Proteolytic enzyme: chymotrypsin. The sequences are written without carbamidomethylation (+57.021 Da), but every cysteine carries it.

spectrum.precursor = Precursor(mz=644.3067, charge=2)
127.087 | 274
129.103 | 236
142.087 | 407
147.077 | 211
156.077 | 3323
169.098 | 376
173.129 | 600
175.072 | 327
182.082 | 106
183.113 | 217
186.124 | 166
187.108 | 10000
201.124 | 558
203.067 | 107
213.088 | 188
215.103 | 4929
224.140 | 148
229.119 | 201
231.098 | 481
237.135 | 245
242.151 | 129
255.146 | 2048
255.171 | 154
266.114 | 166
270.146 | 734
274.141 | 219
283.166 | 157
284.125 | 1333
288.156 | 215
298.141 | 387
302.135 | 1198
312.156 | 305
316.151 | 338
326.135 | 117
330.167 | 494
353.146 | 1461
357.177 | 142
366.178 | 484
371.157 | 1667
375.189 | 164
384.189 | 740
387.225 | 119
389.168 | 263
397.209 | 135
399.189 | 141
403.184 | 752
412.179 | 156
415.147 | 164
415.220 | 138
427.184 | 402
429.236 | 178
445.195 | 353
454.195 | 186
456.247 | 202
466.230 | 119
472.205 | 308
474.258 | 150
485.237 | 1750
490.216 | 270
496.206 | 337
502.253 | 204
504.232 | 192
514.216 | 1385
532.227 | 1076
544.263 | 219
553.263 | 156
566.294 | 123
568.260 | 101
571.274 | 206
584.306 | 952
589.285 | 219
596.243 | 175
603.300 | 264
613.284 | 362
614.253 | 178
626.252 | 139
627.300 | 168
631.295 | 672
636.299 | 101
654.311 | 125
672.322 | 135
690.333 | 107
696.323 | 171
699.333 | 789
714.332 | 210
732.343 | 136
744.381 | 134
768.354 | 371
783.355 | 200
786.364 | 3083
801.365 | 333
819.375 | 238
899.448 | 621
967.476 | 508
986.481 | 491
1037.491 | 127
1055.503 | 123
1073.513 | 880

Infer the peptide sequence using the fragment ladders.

Neutral mass 1286.599 Da (precursor m/z 644.3067, 2+).

y series, read from the C-terminus, starting from water plus a proton (19.018):
y1 156.077: +137.059 = H
y2 255.146: +99.069 = V
y3 384.189: +129.043 = E
y4 485.237: +101.048 = T
y5 584.306: +99.069 = V
y6 699.333: +115.027 = D
y7 786.364: +87.031 = S
y8 899.448: +113.084 = L/I
y9 986.481: +87.033 = S
y10 1073.513: +87.032 = S
MH+ - last y ion: 214.09 = maybe D + V; order not shown

b ions: N-terminus first, starting mass one proton (1.007):
b2 215.103: +214.096 = maybe D + V; order not shown
b3 302.135: +87.032 = S
b4 389.168: +87.033 = S
b5 502.253: +113.085 = L/I
b6 589.285: +87.032 = S

So far the sequence reads [gap 214.096]SSLSDVTEVH, with masses in place of the unread parts. Mass does not tell L from I, so L stands for either.

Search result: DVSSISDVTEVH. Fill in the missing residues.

214.096 Da is DV, whose residues add up to 214.095.
Its calculated mass is 1286.599 Da, and the precursor gives 1286.599.

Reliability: confident
Annotated peaks: a_2 (187.108) | b_2 (215.103) | y_1 (156.077) | y_7 (786.364) | y_2 (255.146) | y_4 (485.237) | b_4-H2O (371.157) | b_3-H2O (284.125) | b_3 (302.135) | y_5 (584.306) | y_10 (1073.513) | y_6 (699.333) | internal SISD (403.184) | y_3 (384.189) | internal SSI-H2O (270.146) | y_8 (899.448) | internal SI-CO (173.129) | internal SI (201.124) | internal VTE (330.167) | y_9 (986.481) | y_3-H2O (366.178) | internal TE (231.098) | internal ISD-H2O (298.141) | y_7-H2O (768.354) | internal DVTE (445.195) | internal ISD (316.151) | internal SS (175.072) | internal VTE-H2O (312.156) | b_4 (389.168) | y_2-H2O (237.135) | b_6 (589.285) | a_3 (274.141) | internal SI-H2O (183.113) | internal SSI (288.156) | internal SS-CO (147.077) | b_6-H2O (571.274) | b_5 (502.253) | internal EV (229.119) | internal TE-H2O (213.088) | internal VTEV (429.236) | internal SSIS (375.189) | a_5 (474.258) | internal ISDV (415.220) | y_5-H2O (566.294) | y_10-H2O (1055.503) | internal VSSI (387.225) | internal SD (203.067)